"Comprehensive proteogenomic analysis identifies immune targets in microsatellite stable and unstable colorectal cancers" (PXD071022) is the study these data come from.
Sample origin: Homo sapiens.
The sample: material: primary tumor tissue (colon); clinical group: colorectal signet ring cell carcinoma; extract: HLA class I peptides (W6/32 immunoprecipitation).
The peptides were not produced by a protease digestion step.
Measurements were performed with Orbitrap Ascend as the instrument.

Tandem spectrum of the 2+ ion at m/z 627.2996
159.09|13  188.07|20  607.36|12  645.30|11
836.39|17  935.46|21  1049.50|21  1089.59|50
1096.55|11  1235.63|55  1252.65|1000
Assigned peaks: 836.39 = b9, 935.46 = b10, 1049.50 = b11, 159.09 = immonium W
Call: AEALAHGADVNW
Match confidence: 90%
Modified residues: none | Elemental formula: C55H80N16O18 | Calculated mass: 1252.5836 Da | Intensity explained: 6% | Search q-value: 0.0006 | Neutral mass: 1252.585 Da | Residues whose order the peaks leave open: A1-D9